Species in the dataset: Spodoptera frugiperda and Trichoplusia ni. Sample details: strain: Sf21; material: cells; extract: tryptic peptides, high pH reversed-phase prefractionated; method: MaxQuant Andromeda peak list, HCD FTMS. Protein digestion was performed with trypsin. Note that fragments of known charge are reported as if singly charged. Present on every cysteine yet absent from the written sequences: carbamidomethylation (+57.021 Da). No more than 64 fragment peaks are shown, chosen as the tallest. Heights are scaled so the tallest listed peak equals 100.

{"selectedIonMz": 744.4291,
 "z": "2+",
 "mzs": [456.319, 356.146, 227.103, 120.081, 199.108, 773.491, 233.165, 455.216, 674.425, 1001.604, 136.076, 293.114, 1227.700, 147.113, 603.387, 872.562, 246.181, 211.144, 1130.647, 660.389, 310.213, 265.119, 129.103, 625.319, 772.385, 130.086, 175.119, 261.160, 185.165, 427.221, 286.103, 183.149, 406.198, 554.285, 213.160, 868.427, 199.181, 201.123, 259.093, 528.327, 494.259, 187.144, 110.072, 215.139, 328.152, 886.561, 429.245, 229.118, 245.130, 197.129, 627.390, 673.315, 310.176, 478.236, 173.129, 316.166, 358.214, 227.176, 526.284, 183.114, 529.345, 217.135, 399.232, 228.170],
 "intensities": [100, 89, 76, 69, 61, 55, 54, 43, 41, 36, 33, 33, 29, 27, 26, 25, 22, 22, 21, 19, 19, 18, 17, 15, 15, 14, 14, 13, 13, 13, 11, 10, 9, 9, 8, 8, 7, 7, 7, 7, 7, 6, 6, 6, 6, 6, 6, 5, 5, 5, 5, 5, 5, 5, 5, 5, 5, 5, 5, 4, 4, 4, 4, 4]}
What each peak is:
mz,ion
456.32,y4
356.15,int. PEE
227.10,int. PE
120.08,imm(F)
199.11,int. PE-28
773.49,y7
233.17,a2
455.22,int. PEEV
674.43,y6
1001.60,y9
1227.70,y11
147.11,y1
603.39,y5
872.56,y8
246.18,y2
211.14,int. PL
1130.65,y10
310.21,int. PLV
129.10,y1-18
625.32,int. PEEVVA
130.09,y1-17
261.16,b2
185.17,int. LV-28
183.15,int. PL-28
554.29,int. PEEVV
213.16,int. LV
201.12,int. EV-28
259.09,int. EE
229.12,int. EV
245.13,int. FP
316.17,int. AFP
358.21,b3
217.14,int. FP-28
228.17,y2-18
Peptide candidates:
* LFPEEVVAFPLVK [0.99]
Mods: none | Formula: C74H114N14O18 | Mass error: +0.1 ppm | Bond coverage: 10 of 12 | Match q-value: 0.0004 | Source protein: Peroxisomal membrane protein 2 (LOC118267019, A0A2H1VF38) | Protein positions: 79-91 | Protein's organism: Spodoptera frugiperda